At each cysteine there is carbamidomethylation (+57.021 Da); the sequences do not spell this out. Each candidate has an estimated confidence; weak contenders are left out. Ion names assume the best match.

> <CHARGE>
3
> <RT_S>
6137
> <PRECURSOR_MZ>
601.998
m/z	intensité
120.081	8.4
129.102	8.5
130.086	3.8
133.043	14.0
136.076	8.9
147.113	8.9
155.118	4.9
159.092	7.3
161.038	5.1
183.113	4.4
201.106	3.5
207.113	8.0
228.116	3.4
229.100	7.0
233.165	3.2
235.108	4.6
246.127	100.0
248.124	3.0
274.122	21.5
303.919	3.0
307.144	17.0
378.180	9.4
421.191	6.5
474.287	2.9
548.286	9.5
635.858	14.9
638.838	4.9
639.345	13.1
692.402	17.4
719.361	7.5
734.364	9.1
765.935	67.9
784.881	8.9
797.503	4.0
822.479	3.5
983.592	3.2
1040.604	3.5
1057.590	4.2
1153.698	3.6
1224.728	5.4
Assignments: 147.113 y(1), 307.144 y(2), 378.180 y(3), 548.286 y(5), 734.364 y(6), 1057.590 y(9), 635.858 y(11)²⁺, 692.402 y(12)²⁺, 765.935 y(13)²⁺, 822.479 y(14)²⁺, 274.122 b(2), 421.191 b(3), 129.102 y(1)-H2O, 130.086 y(1)-NH3, 133.043 a(1), 246.127 a(2), 120.081 imm. F, 159.092 imm. W
Sequence: CIFLGRPIIWGLACK (very strong)
Formula: C84H134N22O18S2; Matched intensity: 74%; Backbone bonds with an ion: 10 of 14; Taxon: Mus musculus; Precursor neutral mass: 1802.972 Da; Residues the ladder does not order: G5-R6, P7-I9, G11-L12

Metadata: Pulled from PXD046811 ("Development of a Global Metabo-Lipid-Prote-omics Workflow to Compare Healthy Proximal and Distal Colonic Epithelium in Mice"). Sample: Mus musculus. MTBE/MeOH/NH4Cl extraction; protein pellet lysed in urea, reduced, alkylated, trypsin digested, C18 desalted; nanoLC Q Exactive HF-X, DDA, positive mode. Sample details: genotype: wild type; health: healthy. Enzyme used for proteolysis: trypsin. Instrument: Q Exactive HF-X (fragmentation by HCD).